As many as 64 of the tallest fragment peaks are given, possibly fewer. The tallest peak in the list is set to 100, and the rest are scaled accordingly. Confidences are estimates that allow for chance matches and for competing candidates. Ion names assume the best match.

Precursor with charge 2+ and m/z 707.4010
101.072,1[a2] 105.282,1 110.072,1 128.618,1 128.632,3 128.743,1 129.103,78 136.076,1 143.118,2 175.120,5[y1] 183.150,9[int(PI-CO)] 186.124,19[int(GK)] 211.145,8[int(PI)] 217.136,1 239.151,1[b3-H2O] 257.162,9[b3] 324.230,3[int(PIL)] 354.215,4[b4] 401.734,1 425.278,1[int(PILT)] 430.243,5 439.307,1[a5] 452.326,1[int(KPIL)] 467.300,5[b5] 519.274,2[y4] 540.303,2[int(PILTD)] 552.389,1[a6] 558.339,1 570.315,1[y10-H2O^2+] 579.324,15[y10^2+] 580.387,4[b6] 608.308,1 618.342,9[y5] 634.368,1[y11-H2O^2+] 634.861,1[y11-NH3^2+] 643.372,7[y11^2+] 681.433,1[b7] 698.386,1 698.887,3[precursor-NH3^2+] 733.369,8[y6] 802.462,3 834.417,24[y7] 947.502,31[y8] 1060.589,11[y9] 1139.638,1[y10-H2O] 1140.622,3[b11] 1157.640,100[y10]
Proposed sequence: AGKPILTDVNMVR [0.99]
Molecular formula: C61H108N18O18S
Calculated mass: 1412.7810 Da
Error: +4.6 ppm
Backbone bonds with an ion: 10 of 12
Protein match: Precorrin-8X methylmutase /cobalt-precorrin 8 methylmutase (SAMN02745219_00947, A0A1M6DKG9)
Location: 68-80
Measured neutral mass: 1412.787 Da

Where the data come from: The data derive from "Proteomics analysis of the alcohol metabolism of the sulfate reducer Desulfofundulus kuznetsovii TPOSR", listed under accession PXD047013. This one is from Desulfofundulus sp. TPOSR. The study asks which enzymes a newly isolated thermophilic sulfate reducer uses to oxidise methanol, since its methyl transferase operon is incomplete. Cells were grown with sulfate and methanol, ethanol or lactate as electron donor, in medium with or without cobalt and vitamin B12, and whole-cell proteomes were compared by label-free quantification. Sample conditions: strain: TPOSR (DSM 110707); genome: GCF_011393055.1; material: cells; treatment: lactate (20 mM) as electron donor; time: mid-exponential phase. The digesting enzyme was trypsin. Run on Orbitrap Exploris 480, fragmented with HCD.